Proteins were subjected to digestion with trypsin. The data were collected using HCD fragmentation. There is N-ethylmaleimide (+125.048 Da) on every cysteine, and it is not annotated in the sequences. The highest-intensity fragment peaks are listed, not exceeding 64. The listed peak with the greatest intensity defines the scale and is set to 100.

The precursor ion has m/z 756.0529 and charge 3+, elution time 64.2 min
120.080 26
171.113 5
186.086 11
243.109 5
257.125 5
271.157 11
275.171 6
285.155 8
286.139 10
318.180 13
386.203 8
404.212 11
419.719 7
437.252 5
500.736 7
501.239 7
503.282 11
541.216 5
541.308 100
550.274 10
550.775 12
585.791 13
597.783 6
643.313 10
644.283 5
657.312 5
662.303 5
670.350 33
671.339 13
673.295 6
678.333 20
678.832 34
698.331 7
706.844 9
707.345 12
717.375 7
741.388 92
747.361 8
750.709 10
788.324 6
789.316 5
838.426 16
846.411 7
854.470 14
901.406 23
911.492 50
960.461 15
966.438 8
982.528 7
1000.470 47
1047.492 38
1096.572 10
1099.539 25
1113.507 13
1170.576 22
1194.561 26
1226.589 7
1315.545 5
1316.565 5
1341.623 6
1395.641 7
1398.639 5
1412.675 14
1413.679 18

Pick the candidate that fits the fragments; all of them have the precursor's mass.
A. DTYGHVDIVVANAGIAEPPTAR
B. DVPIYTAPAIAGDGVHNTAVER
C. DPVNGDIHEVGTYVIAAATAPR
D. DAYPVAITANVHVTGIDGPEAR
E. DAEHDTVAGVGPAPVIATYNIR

Candidate A. Count the b and y ions that match: 20 for A, 1 for B, 0 for C, 0 for D and 0 for E.

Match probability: 0.99
Fragment matches:
186.09  int. AN
243.11  int. NAG
257.13  int. ANA
271.16  y5 2+
285.16  int. VAN
500.74  b9 2+
501.24  b9 2+ M+1
541.31  y5
550.27  b10 2+
550.78  b10 2+ M+1
585.79  b11 2+
670.35  y6
673.30  b6
678.33  b13 2+
698.33  b14-NH3 2+
706.84  b14 2+
707.35  b14 2+ M+1
741.39  y7
788.32  b7
854.47  y8
901.41  b8
911.49  y9
982.53  y10
1000.47  b9
1096.57  y11
1099.54  b10
1170.58  b11
1395.64  b14-NH3
1412.68  b14
1413.68  b14 M+1
Another precursor seems to contribute: LGFFSNEDVVEQK (2+), giving b2 171.11, y2 275.17, b3 318.18, y3 404.21, y4 503.28, y6 717.38, y8 960.46, y9 1047.49, y10 1194.56, y11 1341.62